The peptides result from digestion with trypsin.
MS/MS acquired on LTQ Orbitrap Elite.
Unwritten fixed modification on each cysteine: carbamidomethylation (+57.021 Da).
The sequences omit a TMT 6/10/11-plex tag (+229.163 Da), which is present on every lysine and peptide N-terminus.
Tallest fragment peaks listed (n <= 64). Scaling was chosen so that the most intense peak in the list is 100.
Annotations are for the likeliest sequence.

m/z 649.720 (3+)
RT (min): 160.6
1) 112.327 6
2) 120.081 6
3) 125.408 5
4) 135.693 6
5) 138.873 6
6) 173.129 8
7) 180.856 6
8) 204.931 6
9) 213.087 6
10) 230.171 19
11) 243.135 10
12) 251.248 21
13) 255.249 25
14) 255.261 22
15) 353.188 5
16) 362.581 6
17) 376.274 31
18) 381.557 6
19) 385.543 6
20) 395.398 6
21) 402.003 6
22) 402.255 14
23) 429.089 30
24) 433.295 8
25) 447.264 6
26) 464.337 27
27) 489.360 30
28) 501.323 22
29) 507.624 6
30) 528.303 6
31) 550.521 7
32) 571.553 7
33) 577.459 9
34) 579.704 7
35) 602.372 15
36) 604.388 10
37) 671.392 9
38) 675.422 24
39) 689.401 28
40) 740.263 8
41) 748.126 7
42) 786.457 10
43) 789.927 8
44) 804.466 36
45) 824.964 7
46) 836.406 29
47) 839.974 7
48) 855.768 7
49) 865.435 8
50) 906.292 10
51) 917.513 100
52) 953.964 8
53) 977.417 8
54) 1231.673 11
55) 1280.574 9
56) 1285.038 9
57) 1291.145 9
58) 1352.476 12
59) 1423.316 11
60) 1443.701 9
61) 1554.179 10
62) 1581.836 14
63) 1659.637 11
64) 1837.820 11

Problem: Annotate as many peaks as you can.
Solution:
917.513	b(7)
804.466	y(5)
376.274	y(1)
489.360	y(2)
689.401	b(5)
675.422	y(4)
501.323	b(3)
230.171	cleaved tag
602.372	b(4)
402.255	b(2)
604.388	y(3)
786.457	y(5)-H2O
671.392	b(5)-H2O

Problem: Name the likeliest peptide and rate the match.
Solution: TAVTSLDLIEADLK (99%)

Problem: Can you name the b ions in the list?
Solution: b2, b3, b4, b5 and b7.